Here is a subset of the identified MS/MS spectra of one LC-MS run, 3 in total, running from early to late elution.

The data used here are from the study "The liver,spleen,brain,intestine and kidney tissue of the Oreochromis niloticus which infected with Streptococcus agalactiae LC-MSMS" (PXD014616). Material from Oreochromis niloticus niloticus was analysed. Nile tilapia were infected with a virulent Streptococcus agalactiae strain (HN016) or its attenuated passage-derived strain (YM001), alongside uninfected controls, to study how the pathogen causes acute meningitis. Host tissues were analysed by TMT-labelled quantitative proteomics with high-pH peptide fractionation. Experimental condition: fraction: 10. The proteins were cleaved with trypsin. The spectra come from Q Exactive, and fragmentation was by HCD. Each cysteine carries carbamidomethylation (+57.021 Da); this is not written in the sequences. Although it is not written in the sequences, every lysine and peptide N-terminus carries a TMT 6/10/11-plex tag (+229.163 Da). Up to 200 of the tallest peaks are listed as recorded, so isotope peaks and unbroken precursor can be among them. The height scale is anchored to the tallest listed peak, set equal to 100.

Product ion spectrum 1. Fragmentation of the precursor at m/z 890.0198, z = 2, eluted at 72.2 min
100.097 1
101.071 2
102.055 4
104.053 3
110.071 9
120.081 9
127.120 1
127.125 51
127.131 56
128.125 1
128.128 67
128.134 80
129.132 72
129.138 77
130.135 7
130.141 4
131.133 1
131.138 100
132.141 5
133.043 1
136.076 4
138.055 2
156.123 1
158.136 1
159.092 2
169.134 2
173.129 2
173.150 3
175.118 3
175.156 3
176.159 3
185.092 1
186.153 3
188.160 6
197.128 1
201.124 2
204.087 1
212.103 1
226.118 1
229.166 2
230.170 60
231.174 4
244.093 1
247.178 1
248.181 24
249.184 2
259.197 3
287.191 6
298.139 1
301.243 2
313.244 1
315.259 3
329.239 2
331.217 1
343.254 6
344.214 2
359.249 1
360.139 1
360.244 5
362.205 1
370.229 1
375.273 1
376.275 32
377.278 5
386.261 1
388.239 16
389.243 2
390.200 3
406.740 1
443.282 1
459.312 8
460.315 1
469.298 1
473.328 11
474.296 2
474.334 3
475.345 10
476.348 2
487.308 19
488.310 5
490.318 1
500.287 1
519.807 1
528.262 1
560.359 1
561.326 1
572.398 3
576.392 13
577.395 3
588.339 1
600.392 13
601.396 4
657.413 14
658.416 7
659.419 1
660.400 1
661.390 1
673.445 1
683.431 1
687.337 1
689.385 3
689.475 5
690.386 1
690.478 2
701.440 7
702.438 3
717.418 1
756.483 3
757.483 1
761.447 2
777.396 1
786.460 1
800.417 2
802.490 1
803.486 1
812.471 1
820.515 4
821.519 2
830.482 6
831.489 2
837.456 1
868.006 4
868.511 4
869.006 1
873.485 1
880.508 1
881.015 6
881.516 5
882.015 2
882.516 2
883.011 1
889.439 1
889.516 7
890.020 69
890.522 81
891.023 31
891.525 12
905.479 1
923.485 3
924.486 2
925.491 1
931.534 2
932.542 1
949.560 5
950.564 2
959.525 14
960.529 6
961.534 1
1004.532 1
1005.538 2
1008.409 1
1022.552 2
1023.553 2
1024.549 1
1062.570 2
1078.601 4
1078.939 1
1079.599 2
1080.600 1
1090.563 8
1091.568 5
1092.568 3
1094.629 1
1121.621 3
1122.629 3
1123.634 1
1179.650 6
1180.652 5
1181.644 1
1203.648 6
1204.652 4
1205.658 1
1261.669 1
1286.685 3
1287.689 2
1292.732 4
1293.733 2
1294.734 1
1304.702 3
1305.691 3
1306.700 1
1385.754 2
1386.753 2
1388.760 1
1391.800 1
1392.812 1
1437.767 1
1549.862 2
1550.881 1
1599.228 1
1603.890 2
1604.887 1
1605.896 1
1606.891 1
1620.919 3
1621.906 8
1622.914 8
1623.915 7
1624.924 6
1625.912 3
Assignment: GTVLTEEMLTVK
P(correct): 0.99
Peak assignments: 131.138 [reporter ion] | 890.522 [precursor^2+i] | 128.134 [reporter ion] | 129.138 [reporter ion] | 129.132 [reporter ion] | 890.020 [precursor^2] | 128.128 [reporter ion] | 230.170 [tag ion] | 127.131 [reporter ion] | 127.125 [reporter ion] | 376.275 [y(1)] | 891.023 [precursor^2+2i] | 487.308 [b(3)] | 388.239 [b(2)] | 959.525 [b(7)] | 576.392 [y(3)] | 600.392 [b(4)] | 891.525 [precursor^2+3i] | 475.345 [y(2)] | 459.312 [a(3)] | 1090.563 [b(8)] | 130.135 [reporter ion] | 701.440 [b(5)] | 287.191 [b(1)] | 960.529 [b(7)+i] | 1203.648 [b(9)] | 881.015 [precursor-H2O^2] | 1179.650 [y(8)] | 830.482 [b(6)] | 689.475 [y(4)] | 377.278 [y(1)+i] | 360.244 [a(2)] | 1091.568 [b(8)+i] | 881.516 [precursor-H2O^2+i] | 488.310 [b(3)+i] | 132.141 [reporter ion+i] | 1180.652 [y(8)+i] | 949.560 [y(6)] | 231.174 [tag ion+i] | 1078.601 [y(7)] | 820.515 [y(5)] | 1292.732 [y(9)] | 130.141 [reporter ion] | 1204.652 [b(9)+i] | 601.396 [b(4)+i] | 102.055 [Imm-E] | 1286.685 [b(10)-H2O] | 1304.702 [b(10)] | 104.053 [Imm-M] | 577.395 [y(3)+i] | 702.438 [b(5)+i] | 259.197 [a(1)] | 572.398 [a(4)] | 1092.568 [b(8)+2i] | 882.015 [precursor-H2O^2+2i] | 389.243 [b(2)+i] | 1287.689 [b(10)-H2O+i] | 1293.733 [y(9)+i] | 201.124 [int(TV)] | 821.519 [y(5)+i] | 950.564 [y(6)+i] | 1079.599 [y(7)+i] | 831.489 [b(6)+i] | 476.348 [y(2)+i] | 690.478 [y(4)+i] | 882.516 [precursor-H2O^2+3i] | 931.534 [a(7)] | 1386.753 [b(11)-H2O+i] | 1062.570 [a(8)] | 173.129 [int(TV-CO)] | 1385.754 [b(11)-H2O] | 128.125 [reporter ion] | 961.534 [b(7)+2i] | 460.315 [a(3)+i] | 359.249 [y(1)-NH3] | 812.471 [b(6)-H2O] | 802.490 [a(6)] | 1391.800 [y(10)] | 360.139 [int(TEE)] | 1294.734 [y(9)+2i] | 1205.658 [b(9)+2i] | 469.298 [b(3)-H2O] | 803.486 [a(6)+i] | 932.542 [a(7)+i] | 683.431 [b(5)-H2O] | 370.229 [b(2)-H2O] | 127.120 [reporter ion] | 131.133 [reporter ion] | 673.445 [a(5)] | 1080.600 [y(7)+2i] | 1392.812 [y(10)+i]
Apparently also in the isolation window: IMNTFSVVPSPK [z=2] - 473.328 [y(2)] | 474.296 [b(2)] | 560.359 [y(3)] | 588.339 [b(3)] | 657.413 [y(4)] | 689.385 [b(4)] | 756.483 [y(5)] | 923.485 [b(6)] | 1022.552 [b(7)] | 1121.621 [b(8)]

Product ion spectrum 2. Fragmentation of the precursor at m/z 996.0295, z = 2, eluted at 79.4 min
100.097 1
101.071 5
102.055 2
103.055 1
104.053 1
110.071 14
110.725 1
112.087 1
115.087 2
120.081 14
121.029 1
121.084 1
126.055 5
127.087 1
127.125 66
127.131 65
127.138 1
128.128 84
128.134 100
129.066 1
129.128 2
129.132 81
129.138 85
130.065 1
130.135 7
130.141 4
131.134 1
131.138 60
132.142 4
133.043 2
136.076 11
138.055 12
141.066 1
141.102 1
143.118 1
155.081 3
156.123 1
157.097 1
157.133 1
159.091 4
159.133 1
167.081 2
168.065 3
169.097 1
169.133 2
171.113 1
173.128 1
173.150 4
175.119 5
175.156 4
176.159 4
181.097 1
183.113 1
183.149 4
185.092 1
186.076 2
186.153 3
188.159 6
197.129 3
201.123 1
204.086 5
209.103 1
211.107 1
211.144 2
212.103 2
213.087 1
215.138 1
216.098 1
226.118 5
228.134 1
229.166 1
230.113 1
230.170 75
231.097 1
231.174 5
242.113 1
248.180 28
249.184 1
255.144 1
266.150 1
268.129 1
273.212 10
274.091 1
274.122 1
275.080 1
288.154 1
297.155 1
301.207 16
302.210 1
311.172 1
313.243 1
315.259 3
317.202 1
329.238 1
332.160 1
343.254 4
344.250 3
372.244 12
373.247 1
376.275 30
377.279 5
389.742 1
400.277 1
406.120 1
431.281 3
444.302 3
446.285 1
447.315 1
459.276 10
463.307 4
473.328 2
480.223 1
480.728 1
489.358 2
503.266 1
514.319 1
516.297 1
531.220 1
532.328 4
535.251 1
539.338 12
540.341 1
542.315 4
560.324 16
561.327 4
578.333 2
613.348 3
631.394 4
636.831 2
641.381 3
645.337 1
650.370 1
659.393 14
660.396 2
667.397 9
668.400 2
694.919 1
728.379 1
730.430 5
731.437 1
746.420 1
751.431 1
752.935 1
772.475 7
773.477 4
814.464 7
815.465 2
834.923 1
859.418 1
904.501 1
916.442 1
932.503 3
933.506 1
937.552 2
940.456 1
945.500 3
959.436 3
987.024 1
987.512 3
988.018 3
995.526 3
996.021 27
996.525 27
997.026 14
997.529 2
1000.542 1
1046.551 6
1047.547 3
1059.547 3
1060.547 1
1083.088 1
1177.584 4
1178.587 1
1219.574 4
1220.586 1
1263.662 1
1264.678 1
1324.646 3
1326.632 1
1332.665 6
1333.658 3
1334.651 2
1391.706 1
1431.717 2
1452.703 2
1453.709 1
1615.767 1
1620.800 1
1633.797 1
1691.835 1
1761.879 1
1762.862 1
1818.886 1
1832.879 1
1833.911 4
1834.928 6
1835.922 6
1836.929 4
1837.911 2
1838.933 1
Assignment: AASTVLCNMFQYK
P(correct): 0.99
Peak assignments: 128.134 [reporter ion] | 129.138 [reporter ion] | 128.128 [reporter ion] | 129.132 [reporter ion] | 230.170 [tag ion] | 127.125 [reporter ion] | 127.131 [reporter ion] | 131.138 [reporter ion] | 376.275 [y(1)] | 996.021 [precursor^2] | 996.525 [precursor^2+i] | 301.207 [b(1)] | 560.324 [b(4)] | 120.081 [Imm-F] | 997.026 [precursor^2+2i] | 659.393 [b(5)] | 539.338 [y(2)] | 372.244 [b(2)] | 136.076 [Imm-Y] | 459.276 [b(3)] | 273.212 [a(1)] | 667.397 [y(3)] | 772.475 [b(6)] | 814.464 [y(4)] | 130.135 [reporter ion] | 1046.551 [b(8)] | 1332.665 [y(8)] | 231.174 [tag ion+i] | 377.279 [y(1)+i] | 101.071 [Imm-Q] | 542.315 [b(4)-H2O] | 631.394 [a(5)] | 1177.584 [b(9)] | 130.141 [reporter ion] | 1219.574 [y(7)] | 773.477 [b(6)+i] | 561.327 [b(4)+i] | 132.142 [reporter ion+i] | 532.328 [a(4)] | 641.381 [b(5)-H2O] | 1059.547 [y(6)] | 1333.658 [y(8)+i] | 932.503 [b(7)] | 1047.547 [b(8)+i] | 344.250 [a(2)] | 988.018 [precursor-NH3^2+i] | 987.512 [precursor-NH3^2] | 945.500 [y(5)] | 1324.646 [b(10)] | 431.281 [a(3)] | 997.529 [precursor^2+3i] | 815.465 [y(4)+i] | 1452.703 [b(11)] | 660.396 [b(5)+i] | 1431.717 [y(9)] | 1334.651 [y(8)+2i] | 133.043 [Imm-C(cam)] | 668.400 [y(3)+i] | 129.128 [reporter ion] | 1178.587 [b(9)+i] | 373.247 [b(2)+i] | 406.120 [int(CNM)] | 104.053 [Imm-M] | 1220.586 [y(7)+i] | 302.210 [b(1)+i] | 540.341 [y(2)+i] | 183.113 [int(TV-H2O)] | 1060.547 [y(6)+i] | 201.123 [int(TV)] | 275.080 [int(CN)] | 173.128 [int(TV-CO)] | 1453.709 [b(11)+i] | 1615.767 [b(12)] | 131.134 [reporter ion] | 288.154 [int(STV)] | 987.024 [precursor-H2O^2] | 121.084 [Imm-F+i] | 650.370 [y(3)-NH3] | 933.506 [b(7)+i] | 127.138 [reporter ion] | 274.122 [int(LC)]

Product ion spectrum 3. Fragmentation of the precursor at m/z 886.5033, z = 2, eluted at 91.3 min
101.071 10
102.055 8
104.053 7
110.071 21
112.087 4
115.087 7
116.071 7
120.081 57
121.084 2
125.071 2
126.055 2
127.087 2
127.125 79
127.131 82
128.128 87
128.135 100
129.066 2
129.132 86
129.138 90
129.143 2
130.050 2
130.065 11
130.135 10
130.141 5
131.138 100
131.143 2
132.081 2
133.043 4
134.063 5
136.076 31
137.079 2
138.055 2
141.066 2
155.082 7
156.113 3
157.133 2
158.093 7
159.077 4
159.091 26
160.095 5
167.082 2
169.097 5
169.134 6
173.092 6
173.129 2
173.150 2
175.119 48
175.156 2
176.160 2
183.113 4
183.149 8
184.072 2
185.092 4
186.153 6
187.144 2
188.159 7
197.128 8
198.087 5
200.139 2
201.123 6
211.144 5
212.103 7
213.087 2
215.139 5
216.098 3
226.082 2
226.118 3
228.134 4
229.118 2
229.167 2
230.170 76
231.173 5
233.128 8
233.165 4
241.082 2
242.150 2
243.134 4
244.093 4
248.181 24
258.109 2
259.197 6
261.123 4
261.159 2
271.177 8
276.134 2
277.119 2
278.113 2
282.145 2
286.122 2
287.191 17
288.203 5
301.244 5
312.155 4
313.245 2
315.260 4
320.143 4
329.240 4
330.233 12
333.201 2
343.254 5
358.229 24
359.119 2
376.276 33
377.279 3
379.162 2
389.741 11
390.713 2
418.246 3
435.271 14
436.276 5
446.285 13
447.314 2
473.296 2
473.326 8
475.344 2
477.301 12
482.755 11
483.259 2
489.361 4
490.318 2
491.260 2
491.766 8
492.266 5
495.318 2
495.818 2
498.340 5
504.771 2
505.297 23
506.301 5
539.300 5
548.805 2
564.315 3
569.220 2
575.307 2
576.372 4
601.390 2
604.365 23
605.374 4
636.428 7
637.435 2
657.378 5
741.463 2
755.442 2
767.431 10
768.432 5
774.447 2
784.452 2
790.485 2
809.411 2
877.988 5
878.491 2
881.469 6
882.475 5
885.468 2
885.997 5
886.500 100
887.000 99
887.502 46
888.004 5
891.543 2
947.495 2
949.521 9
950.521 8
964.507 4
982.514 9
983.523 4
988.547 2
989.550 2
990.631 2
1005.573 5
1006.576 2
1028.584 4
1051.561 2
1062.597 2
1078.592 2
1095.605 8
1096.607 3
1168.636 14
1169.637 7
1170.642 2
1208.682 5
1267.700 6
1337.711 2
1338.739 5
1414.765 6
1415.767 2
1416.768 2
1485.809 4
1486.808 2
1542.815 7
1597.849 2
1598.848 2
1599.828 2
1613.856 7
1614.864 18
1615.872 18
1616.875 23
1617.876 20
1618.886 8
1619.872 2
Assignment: GAFVYNTLIEFIR
P(correct): 0.99
Peak assignments: 128.135 [reporter ion] | 131.138 [reporter ion] | 886.500 [precursor^2] | 887.000 [precursor^2+i] | 129.138 [reporter ion] | 128.128 [reporter ion] | 129.132 [reporter ion] | 127.131 [reporter ion] | 127.125 [reporter ion] | 230.170 [tag ion] | 120.081 [Imm-F] | 175.119 [y(1)] | 887.502 [precursor^2+2i] | 136.076 [Imm-Y] | 358.229 [b(2)] | 505.297 [b(3)] | 604.365 [b(4)] | 287.191 [b(1)] | 1168.636 [y(9)] | 435.271 [y(3)] | 330.233 [a(2)] | 477.301 [a(3)] | 767.431 [b(5)] | 130.135 [reporter ion] | 982.514 [b(7)] | 1095.605 [b(8)] | 271.177 [y(2)-NH3] | 102.055 [Imm-E] | 158.093 [y(1)-NH3] | 1169.637 [y(9)+i] | 1267.700 [y(10)] | 1414.765 [y(11)] | 881.469 [b(6)] | 259.197 [a(1)] | 877.988 [precursor-NH3^2] | 288.203 [y(2)] | 506.301 [b(3)+i] | 1005.573 [y(8)] | 231.173 [tag ion+i] | 1208.682 [b(9)] | 130.141 [reporter ion] | 436.276 [y(3)+i] | 882.475 [b(6)+i] | 888.004 [precursor^2+3i] | 768.432 [b(5)+i] | 112.087 [Imm-R-NH3] | 576.372 [a(4)] | 1485.809 [y(12)] | 983.523 [b(7)+i] | 964.507 [b(7)-H2O] | 605.374 [b(4)+i] | 564.315 [y(4)] | 418.246 [y(3)-NH3] | 1096.607 [b(8)+i] | 1416.768 [y(11)+2i] | 1415.767 [y(11)+i] | 989.550 [y(8)-NH3+i] | 121.084 [Imm-F+i] | 129.143 [reporter ion] | 137.079 [Imm-Y+i] | 988.547 [y(8)-NH3] | 1006.576 [y(8)+i] | 379.162 [int(YNT)] | 131.143 [reporter ion] | 1170.642 [y(9)+2i] | 878.491 [precursor-NH3^2+i] | 1486.808 [y(12)+i] | 790.485 [y(6)]